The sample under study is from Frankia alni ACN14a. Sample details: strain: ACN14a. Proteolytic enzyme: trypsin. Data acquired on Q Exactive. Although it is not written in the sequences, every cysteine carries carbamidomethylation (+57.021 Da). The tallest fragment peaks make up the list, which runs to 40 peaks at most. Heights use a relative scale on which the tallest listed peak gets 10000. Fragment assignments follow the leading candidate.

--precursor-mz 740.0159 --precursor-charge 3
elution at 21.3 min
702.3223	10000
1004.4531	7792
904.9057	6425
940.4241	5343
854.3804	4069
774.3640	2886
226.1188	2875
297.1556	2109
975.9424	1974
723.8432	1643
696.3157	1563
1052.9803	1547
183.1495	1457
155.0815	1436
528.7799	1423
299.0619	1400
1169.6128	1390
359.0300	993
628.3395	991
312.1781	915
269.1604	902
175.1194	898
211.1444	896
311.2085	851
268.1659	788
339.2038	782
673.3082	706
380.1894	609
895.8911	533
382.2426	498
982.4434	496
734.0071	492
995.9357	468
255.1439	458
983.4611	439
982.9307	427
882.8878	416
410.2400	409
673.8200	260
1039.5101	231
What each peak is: 175.1194 = y1; 628.3395 = y6; 528.7799 = y11²⁺; 723.8432 = y14²⁺; 774.3640 = y15²⁺; 854.3804 = y16²⁺; 904.9057 = y17²⁺; 940.4241 = y18²⁺; 975.9424 = y19²⁺; 1004.4531 = y20²⁺; 1052.9803 = y21²⁺; 702.3223 = y21³⁺; 211.1444 = b2; 268.1659 = b3; 339.2038 = b4; 410.2400 = b5; 255.1439 = y2-NH3; 995.9357 = y20-NH3²⁺; 183.1495 = a2; 311.2085 = a4; 382.2426 = a5; 734.0071 = parent-H2O³⁺; 155.0815 = internal PG; 226.1188 = internal PGA; 297.1556 = internal PGAA
Best candidate: LPGAATCTTCEGSGARPGTTPR (prob. 0.99)
Modifications: only the fixed ones
Share of listed intensity explained: 84%
Bonds covered: 11 of 21
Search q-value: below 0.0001
Species: Frankia alni
Measured neutral mass: 2217.026 Da
Stretches of unproven order: T9-E11, G12-R16, P17-P21